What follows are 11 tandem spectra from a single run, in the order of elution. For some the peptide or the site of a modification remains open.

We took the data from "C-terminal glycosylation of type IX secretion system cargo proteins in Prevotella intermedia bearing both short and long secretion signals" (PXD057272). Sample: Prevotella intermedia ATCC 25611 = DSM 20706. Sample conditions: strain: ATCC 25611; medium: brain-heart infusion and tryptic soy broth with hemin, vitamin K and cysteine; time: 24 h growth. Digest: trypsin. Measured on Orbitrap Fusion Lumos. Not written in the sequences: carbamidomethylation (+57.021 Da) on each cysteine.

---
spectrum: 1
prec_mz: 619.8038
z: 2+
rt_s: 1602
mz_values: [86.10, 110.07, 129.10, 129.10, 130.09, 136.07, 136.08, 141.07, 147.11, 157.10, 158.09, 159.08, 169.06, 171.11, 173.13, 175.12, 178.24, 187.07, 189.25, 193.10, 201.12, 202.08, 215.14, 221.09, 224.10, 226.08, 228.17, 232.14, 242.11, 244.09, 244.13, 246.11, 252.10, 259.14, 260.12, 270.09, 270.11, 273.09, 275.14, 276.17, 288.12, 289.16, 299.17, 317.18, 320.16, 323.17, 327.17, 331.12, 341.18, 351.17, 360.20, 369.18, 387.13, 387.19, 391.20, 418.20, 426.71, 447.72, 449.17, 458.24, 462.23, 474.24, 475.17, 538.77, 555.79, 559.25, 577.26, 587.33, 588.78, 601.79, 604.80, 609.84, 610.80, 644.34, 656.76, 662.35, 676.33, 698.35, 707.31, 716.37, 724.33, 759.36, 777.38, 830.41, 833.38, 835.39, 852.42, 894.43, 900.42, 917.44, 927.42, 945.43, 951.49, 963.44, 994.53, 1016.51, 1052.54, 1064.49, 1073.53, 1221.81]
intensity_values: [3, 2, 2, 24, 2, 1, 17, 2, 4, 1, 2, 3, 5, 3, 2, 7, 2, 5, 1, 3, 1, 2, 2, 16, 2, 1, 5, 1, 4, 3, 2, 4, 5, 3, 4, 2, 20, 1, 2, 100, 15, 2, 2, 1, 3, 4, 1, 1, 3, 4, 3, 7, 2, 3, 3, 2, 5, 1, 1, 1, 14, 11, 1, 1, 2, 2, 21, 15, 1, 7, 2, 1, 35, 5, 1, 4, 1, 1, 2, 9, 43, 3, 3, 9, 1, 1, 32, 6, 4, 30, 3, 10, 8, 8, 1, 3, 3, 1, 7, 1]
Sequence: [Acetyl]-SGTVKFDADTR
Chance of being right: 90%
Peaks accounted for: y1 (175.12); y2 (276.17); y3 (391.20); y4 (462.23); y5 (577.26); y6 (724.33); y7 (852.42); y7++ (426.71); y8 (951.49); y9 (1052.54); b2 (187.07); b3 (288.12); b4 (387.19); b6 (662.35); b7 (777.38); b9 (963.44); b10 (1064.49); y1-NH3 (158.09); y2-NH3 (259.14); y5-H2O (559.25); y7-NH3 (835.39); y7-NH3++ (418.20); b2-H2O (169.06); b3-H2O (270.11); b4-H2O (369.18); b6-H2O (644.34); b7-H2O (759.36); b8-H2O (830.41); b9-H2O (945.43); a2 (159.08); a3 (260.12); precursor-H2O++ (610.80); TV-CO internal (173.13); TV internal (201.12); VK internal (228.17); FDAD internal (449.17)

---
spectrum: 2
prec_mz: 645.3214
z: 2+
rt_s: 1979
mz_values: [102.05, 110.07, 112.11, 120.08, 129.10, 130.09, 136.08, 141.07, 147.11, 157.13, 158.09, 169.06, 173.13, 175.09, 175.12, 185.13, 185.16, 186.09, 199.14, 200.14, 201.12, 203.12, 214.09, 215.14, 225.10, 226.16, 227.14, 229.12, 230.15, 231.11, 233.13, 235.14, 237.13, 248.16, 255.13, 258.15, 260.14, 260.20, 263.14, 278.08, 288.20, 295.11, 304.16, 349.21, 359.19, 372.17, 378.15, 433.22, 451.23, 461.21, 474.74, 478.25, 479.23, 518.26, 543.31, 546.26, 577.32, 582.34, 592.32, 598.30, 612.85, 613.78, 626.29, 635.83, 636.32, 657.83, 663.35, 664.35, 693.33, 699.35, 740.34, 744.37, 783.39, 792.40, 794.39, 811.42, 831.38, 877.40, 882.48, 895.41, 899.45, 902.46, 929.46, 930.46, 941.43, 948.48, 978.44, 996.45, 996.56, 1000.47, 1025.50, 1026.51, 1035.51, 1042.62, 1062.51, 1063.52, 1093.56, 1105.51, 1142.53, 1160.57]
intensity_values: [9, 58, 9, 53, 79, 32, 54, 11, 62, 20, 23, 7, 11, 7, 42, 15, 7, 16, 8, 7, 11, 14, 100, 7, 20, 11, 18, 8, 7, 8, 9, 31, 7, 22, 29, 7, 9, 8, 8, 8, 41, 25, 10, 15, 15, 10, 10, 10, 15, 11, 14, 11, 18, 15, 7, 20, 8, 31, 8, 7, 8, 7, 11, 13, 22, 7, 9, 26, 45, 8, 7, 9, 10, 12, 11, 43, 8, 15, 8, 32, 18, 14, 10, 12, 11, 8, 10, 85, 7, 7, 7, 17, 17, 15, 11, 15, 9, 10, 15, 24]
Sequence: [Delta:H(2)C(2)]-IDSHFSVETTK
Chance of being right: 90%
Peaks accounted for: y1 (147.11); y2 (248.16); y3 (349.21); y4 (478.25); y5 (577.32); y6 (664.35); y7 (811.42); y8 (948.48); y8++ (474.74); y9 (1035.51); y9++ (518.26); b2 (255.13); b4 (479.23); b5 (626.29); b8 (941.43); y1-H2O (129.10); y1-NH3 (130.09); y2-H2O (230.15); b4-H2O (461.21); b7-H2O (794.39); a1 (112.11); a2 (227.14); a4 (451.23); a5 (598.30); precursor-H2O++ (636.32); SHF internal (372.17); E immonium (102.05); H immonium (110.07); F immonium (120.08)

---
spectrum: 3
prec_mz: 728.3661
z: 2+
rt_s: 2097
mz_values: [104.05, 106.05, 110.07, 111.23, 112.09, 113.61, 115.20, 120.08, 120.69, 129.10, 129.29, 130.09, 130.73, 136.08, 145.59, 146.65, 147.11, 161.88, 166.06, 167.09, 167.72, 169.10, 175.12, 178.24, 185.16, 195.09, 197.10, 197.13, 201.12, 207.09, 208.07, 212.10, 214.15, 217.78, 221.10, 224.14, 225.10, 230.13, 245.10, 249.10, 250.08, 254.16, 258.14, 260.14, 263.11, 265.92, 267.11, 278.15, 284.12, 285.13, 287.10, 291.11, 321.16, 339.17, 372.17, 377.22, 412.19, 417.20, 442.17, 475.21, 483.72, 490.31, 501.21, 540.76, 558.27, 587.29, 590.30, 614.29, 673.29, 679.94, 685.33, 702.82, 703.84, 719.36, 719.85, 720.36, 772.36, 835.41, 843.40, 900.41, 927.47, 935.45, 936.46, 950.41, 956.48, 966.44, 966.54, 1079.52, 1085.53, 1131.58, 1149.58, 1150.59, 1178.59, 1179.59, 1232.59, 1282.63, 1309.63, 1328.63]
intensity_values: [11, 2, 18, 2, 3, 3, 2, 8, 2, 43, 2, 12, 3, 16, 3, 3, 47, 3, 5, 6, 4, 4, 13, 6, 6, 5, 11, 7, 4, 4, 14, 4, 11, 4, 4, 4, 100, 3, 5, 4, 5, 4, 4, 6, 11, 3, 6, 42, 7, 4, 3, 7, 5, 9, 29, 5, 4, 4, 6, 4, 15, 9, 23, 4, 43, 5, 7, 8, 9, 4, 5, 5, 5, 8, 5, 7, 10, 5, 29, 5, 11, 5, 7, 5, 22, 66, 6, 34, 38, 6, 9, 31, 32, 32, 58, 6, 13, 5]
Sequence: RPGLM[Dioxidation]YTDLVMK
Chance of being right: 90%
Peaks accounted for: y1 (147.11); y2 (278.15); y3 (377.22); y4 (490.31); b2 (254.16); b5 (587.29); b8 (966.44); b8++ (483.72); b9 (1079.52); b10 (1178.59); b11 (1309.63); y1-H2O (129.10); y1-NH3 (130.09); y2-H2O (260.14); b7-H2O++ (417.20); b8-NH3++ (475.21); a10 (1150.59); precursor-H2O++ (719.36); precursor-NH3++ (719.85); M immonium (104.05); R-NH3 immonium (112.09); Y immonium (136.08); precursor-NH3++ 13C (720.36); b10 13C (1179.59)

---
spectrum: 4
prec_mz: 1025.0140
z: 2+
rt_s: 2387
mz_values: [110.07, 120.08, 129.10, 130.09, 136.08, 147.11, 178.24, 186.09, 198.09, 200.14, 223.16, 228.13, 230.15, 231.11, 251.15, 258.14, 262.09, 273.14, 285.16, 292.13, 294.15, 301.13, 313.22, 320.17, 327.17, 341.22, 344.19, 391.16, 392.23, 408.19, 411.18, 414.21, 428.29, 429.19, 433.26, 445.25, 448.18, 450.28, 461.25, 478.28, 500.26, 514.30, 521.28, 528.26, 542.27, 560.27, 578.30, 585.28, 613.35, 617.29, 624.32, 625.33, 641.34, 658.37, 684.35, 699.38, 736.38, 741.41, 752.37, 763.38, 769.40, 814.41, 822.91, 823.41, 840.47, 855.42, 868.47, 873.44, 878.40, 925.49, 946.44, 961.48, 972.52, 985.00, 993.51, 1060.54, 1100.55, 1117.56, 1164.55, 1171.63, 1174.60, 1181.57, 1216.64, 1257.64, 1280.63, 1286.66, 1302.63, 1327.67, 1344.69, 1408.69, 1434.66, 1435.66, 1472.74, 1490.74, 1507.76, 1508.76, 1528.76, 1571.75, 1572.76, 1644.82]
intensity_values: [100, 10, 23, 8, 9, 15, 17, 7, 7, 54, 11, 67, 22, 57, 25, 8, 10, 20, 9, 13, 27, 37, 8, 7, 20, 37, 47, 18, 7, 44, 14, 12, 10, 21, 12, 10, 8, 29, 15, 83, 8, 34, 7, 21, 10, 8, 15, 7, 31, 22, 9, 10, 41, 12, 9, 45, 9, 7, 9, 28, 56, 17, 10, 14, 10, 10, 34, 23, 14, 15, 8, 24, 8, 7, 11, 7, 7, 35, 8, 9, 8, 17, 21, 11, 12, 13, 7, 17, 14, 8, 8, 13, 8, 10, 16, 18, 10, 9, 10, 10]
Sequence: NLLHYQVGVFN[Deamidated]GQGINM[Oxidation]K
Chance of being right: 99%
Peaks accounted for: y1 (147.11); y2 (294.15); y3 (408.19); y4 (521.28); y5 (578.30); y7 (763.38); y8 (878.40); y11 (1181.57); y12 (1280.63); y13 (1408.69); y14 (1571.75); b2 (228.13); b3 (341.22); b4 (478.28); b5 (641.34); b6 (769.40); b7 (868.47); b8 (925.49); b10 (1171.63); b11 (1286.66); b14 (1528.76); y1-H2O (129.10); y1-NH3 (130.09); y2-CH4SO (230.15); y3-CH4SO (344.19); y3-NH3 (391.16); y5-CH4SO (514.30); y7-CH4SO (699.38); y8-CH4SO (814.41); y9-CH4SO (961.48); y10-CH4SO (1060.54); y11-CH4SO (1117.56); y12-CH4SO (1216.64); y13-CH4SO (1344.69); y14-CH4SO (1507.76); y15-CH4SO (1644.82); b4-NH3 (461.25); b5-NH3 (624.32); b6-NH3 (752.37); a2 (200.14); a3 (313.22); a4 (450.28); a5 (613.35); a6 (741.41); a7 (840.47); GQ internal (186.09); LH-CO internal (223.16); LH internal (251.15); NM[Oxidation] internal (262.09); HY-CO internal (273.14); QVG internal (285.16); YQ internal (292.13); HY internal (301.13); LHY internal (414.21); HYQ internal (429.19); FN[Deamidated]GQ internal (448.18); HYQV internal (528.26); LHYQ internal (542.27); H immonium (110.07); F immonium (120.08); Y immonium (136.08); y14-CH4SO 13C (1508.76); y14 13C (1572.76)

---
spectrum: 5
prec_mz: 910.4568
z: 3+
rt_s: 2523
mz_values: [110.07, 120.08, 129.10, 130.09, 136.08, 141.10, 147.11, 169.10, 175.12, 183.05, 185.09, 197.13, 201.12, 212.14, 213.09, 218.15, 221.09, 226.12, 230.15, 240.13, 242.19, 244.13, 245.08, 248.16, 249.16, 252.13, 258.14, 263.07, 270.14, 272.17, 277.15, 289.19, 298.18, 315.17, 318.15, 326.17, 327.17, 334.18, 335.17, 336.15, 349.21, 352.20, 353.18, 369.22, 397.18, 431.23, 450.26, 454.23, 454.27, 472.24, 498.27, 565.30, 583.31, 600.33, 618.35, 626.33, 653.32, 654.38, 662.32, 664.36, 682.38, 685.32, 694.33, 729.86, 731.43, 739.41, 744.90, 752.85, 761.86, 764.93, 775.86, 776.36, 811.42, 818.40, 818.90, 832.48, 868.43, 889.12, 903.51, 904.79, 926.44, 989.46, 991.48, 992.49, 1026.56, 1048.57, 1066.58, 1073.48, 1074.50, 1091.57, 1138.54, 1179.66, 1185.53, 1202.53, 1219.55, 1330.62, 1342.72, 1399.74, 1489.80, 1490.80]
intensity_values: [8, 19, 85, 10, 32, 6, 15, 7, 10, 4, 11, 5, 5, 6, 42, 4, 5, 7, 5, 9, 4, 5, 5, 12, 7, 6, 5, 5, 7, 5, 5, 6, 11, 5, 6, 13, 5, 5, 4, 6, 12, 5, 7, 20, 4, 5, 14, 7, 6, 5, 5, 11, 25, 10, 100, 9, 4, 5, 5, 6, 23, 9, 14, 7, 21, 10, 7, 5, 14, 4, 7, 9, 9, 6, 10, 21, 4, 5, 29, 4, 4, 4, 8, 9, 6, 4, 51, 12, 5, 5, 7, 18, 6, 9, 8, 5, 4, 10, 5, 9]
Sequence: [Delta:H(2)C(2)]-EGLKEVEM[Oxidation]DEKGYIYATLPATTTK
Chance of being right: 90%
Peaks accounted for: y1 (147.11); y2 (248.16); y3 (349.21); y4 (450.26); y6 (618.35); y7 (731.43); y8 (832.48); y9 (903.51); y10 (1066.58); y11 (1179.66); y12 (1342.72); y13 (1399.74); b2 (213.09); b3 (326.17); b4 (454.27); b5 (583.31); b6 (682.38); b7 (811.42); b9 (1073.48); b10 (1202.53); b11 (1330.62); b12++ (694.33); b13++ (775.86); y1-H2O (129.10); y1-NH3 (130.09); y2-H2O (230.15); y6-H2O (600.33); y10-H2O (1048.57); b5-H2O (565.30); b6-H2O (664.36); b12-H2O++ (685.32); a2 (185.09); a3 (298.18); a6 (654.38); precursor-CH4SO+++ (889.12); precursor-NH3+++ (904.79); PA-CO internal (141.10); PA internal (169.10); GY internal (221.09); KE-H2O internal (240.13); LK internal (242.19); DE internal (245.08); YI-CO internal (249.16); PAT-H2O internal (252.13); KE internal (258.14); M[Oxidation]D internal (263.07); PAT internal (270.14); YI internal (277.15); EKG internal (315.17); YAT-H2O internal (318.15); GYI internal (334.18); YAT internal (336.15); PATTT internal (472.24); Y immonium (136.08); b13++ 13C (776.36)

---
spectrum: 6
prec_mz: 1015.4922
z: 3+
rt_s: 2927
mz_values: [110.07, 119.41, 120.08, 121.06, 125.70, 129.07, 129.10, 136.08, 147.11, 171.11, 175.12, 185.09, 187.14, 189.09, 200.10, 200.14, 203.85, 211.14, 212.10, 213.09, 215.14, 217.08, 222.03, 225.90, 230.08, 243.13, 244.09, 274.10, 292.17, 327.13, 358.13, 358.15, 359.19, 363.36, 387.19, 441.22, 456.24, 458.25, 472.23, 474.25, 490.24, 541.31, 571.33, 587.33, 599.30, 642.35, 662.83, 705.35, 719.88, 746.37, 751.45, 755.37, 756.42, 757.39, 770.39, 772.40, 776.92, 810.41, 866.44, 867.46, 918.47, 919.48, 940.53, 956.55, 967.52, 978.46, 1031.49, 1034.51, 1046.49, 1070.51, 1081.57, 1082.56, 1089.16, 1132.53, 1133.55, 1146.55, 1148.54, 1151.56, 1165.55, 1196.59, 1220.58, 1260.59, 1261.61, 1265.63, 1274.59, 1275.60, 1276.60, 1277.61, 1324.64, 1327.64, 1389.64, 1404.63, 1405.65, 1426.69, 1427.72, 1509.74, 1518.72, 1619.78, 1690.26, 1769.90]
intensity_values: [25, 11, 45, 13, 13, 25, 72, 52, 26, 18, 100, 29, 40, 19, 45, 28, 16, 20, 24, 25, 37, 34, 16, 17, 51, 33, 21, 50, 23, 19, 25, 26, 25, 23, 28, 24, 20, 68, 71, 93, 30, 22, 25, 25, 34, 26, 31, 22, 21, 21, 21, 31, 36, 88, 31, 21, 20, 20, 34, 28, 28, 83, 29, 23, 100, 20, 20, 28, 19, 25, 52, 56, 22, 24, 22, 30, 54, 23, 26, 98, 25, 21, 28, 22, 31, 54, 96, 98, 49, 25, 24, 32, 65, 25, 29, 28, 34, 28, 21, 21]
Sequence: TDGLVRDPINDQTTLEGANDFGQLPW[Oxidation]R
Chance of being right: 65%
Alternative assignments: TDGLVRDPINDQTTLEGANDFGQLP[Oxidation]WR (5%)
The fragments leave the site open.
Peaks accounted for for the first candidate: y1 (175.12); y3 (474.25); y4 (587.33); y6 (772.40); y7 (919.48); y8 (1034.51); y9 (1148.54); y11 (1276.60); y12 (1405.65); y13 (1518.72); y14 (1619.78); b2 (217.08); b3 (274.10); b4 (387.19); b6 (642.35); b7 (757.39); b9 (967.52); b10 (1081.57); b11 (1196.59); b12 (1324.64); b12++ (662.83); b22++ (1165.55); b24-NH3++ (1277.61); b26-H2O++ (1426.69); a2 (189.09); a4 (359.19); GA internal (129.07); GL internal (171.11); DP-CO internal (185.09); TL-CO internal (187.14); PI internal (211.14); DP internal (213.09); TL internal (215.14); ND internal (230.08); LE internal (243.13); DQ internal (244.09); NDQ internal (358.13); F immonium (120.08)

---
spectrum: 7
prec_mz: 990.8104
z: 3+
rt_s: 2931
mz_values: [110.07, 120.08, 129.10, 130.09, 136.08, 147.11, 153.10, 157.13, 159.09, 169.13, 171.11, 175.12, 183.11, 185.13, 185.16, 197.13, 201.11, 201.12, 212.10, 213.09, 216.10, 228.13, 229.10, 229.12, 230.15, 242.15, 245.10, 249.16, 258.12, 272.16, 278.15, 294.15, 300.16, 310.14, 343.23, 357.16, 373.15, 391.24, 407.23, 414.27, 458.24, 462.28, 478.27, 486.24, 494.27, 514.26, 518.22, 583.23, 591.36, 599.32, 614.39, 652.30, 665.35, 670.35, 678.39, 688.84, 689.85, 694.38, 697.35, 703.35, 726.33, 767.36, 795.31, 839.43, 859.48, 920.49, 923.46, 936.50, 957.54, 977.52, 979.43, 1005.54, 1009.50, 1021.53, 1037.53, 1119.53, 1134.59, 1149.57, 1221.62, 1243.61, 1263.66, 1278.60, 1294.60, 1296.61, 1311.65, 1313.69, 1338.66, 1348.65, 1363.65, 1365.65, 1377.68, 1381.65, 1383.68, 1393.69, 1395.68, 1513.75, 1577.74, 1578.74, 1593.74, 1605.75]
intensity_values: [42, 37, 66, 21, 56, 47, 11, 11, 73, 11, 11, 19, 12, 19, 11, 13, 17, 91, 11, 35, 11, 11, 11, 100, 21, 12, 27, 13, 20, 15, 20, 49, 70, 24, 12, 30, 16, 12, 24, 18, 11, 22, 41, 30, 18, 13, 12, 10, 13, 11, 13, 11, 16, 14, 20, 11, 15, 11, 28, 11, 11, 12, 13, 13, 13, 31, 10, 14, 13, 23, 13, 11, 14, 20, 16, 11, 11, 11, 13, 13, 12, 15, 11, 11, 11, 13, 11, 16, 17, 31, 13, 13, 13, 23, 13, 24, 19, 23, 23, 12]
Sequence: DLAWIALHGPM[Oxidation]GSPDPMQTNQSIAIM[Dioxidation]K
Chance of being right: 35%
Peaks accounted for: y1 (147.11); y2 (310.14); y4 (494.27); y6 (694.38); y8 (936.50); y9 (1037.53); y12 (1393.69); y12++ (697.35); y14 (1605.75); b2 (229.12); b3 (300.16); b4 (486.24); b5 (599.32); b6 (670.35); b8 (920.49); b9 (977.52); b11 (1221.62); b13 (1365.65); b15 (1577.74); y1-H2O (129.10); y1-NH3 (130.09); y11-H2O (1278.60); y12-NH3++ (688.84); b15-CH4SO (1513.75); a2 (201.12); a3 (272.16); a4 (458.24); PMQ internal (357.16); H immonium (110.07); W immonium (159.09); b15 13C (1578.74)

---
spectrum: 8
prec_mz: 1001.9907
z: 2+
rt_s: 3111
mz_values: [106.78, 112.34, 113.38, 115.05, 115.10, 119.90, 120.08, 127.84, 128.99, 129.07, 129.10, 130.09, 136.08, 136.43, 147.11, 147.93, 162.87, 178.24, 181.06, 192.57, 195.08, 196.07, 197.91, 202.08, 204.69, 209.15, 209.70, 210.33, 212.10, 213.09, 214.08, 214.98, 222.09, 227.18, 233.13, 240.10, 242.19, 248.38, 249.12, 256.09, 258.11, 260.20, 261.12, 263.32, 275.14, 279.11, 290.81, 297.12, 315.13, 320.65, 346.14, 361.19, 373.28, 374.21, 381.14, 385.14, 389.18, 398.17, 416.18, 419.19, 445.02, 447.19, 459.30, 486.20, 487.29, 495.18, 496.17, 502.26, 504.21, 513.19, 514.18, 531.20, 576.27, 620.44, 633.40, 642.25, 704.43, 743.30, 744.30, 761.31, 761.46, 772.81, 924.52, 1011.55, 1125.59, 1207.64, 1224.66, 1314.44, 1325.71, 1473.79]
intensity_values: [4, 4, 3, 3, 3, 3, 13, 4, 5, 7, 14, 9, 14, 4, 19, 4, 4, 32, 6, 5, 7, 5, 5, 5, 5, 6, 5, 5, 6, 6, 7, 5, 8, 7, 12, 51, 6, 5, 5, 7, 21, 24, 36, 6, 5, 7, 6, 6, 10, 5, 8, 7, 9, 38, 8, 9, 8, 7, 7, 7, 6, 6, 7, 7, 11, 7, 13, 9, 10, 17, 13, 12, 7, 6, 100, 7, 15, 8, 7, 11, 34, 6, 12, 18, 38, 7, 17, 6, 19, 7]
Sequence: [Acetyl]-NTGTDFTVNSYGAPYILK
Chance of being right: 85%
Peaks accounted for: y1 (147.11); y2 (260.20); y3 (373.28); y5 (633.40); y6 (704.43); y7 (761.46); y8 (924.52); y9 (1011.55); y10 (1125.59); y11 (1224.66); y12 (1325.71); b2 (258.11); b3 (315.13); b4 (416.18); b5 (531.20); y1-H2O (129.10); y1-NH3 (130.09); y2-H2O (242.19); y11-NH3 (1207.64); b2-H2O (240.10); b3-H2O (297.12); b4-H2O (398.17); b5-H2O (513.19); b5-NH3 (514.18); b7-H2O (761.31); a1 (129.07); NS internal (202.08); IL internal (227.18); PY-CO internal (233.13); FT internal (249.12); PY internal (261.12); PYI internal (374.21); YGAP internal (389.18); PYIL internal (487.29); F immonium (120.08); Y immonium (136.08)

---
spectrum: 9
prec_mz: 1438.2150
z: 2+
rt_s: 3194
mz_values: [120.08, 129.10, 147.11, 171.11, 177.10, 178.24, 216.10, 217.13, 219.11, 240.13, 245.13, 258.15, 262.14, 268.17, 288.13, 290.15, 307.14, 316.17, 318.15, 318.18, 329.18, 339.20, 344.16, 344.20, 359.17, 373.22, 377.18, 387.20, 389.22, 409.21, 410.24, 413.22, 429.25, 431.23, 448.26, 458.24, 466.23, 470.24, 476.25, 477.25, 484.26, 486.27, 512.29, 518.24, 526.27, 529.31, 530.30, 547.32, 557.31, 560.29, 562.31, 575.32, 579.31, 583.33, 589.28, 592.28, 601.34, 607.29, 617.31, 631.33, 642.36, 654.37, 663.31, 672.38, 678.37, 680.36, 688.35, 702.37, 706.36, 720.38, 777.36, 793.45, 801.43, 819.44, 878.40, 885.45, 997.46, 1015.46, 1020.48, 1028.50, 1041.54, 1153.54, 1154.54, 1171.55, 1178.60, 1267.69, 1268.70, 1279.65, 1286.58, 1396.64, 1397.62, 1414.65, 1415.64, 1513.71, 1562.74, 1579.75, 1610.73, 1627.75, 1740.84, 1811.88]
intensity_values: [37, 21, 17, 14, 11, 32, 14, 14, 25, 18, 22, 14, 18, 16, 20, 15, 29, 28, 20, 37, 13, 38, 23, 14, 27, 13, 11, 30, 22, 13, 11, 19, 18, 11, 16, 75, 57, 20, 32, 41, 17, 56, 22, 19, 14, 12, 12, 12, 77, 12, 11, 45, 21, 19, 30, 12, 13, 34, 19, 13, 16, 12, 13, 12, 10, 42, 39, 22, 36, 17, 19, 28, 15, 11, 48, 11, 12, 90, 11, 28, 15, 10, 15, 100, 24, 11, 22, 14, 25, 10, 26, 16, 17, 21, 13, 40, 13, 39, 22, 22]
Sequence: VAFASVMLPFALNVQDGVHTNADGLCK picked at isotope +1
Chance of being right: 99%
Peaks accounted for: y1 (147.11); y2 (307.14); y4 (477.25); y5 (592.28); y6 (663.31); y7 (777.36); y8 (878.40); y9 (1015.46); y11 (1171.55); y12 (1286.58); y13 (1414.65); y14 (1513.71); y15 (1627.75); y16 (1740.84); y17 (1811.88); y19++ (1028.50); b2 (171.11); b3 (318.18); b4 (389.22); b5 (476.25); b6 (575.32); b7 (706.36); b8 (819.44); y1-H2O (129.10); y9-H2O (997.46); y11-H2O (1153.54); y11-NH3 (1154.54); y13-H2O (1396.64); y13-NH3 (1397.62); y15-NH3 (1610.73); b5-H2O (458.24); b6-H2O (557.31); b7-H2O (688.35); b8-H2O (801.43); a5 (448.26); a6 (547.32); a7 (678.37); TN internal (216.10); PF-CO internal (217.13); AF internal (219.11); ASV-H2O internal (240.13); PF internal (245.13); ASV internal (258.15); AFA internal (290.15); PFA internal (316.17); SVM internal (318.15); VML internal (344.20); AFAS internal (377.18); LPFA internal (429.25); PFALNV internal (642.36); F immonium (120.08)

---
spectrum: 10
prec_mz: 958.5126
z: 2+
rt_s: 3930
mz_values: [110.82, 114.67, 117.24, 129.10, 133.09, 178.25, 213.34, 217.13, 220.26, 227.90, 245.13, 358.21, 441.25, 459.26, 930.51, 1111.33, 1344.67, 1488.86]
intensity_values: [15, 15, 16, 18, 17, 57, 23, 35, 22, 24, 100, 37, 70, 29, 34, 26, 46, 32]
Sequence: [Delta:H(2)C(2)]-FAITIGDELPSGVLQMAK
Chance of being right: 40%
Peaks accounted for: y9 (930.51); y13 (1344.67); b2 (245.13); b3 (358.21); b4 (459.26); y1-H2O (129.10); b4-H2O (441.25); a2 (217.13)

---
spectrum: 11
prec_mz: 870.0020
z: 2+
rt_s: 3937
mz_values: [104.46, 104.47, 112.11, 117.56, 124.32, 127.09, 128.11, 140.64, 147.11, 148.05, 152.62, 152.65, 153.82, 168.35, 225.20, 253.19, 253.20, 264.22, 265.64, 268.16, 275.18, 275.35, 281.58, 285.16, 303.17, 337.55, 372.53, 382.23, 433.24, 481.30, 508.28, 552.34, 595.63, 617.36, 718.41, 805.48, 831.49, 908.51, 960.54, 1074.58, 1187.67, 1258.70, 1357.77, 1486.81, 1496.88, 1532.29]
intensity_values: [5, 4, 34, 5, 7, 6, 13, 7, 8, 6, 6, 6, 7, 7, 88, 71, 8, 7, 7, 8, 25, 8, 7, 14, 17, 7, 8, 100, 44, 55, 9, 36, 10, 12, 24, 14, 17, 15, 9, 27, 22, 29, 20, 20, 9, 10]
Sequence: [Delta:H(2)C(2)]-IIEVAINEITAITGQK
Chance of being right: 90%
Peaks accounted for: y1 (147.11); y2 (275.18); y4 (433.24); y6 (617.36); y7 (718.41); y8 (831.49); y9 (960.54); y10 (1074.58); y11 (1187.67); y12 (1258.70); y13 (1357.77); y14 (1486.81); b2 (253.19); b3 (382.23); b4 (481.30); b5 (552.34); b8 (908.51); a1 (112.11); a2 (225.20)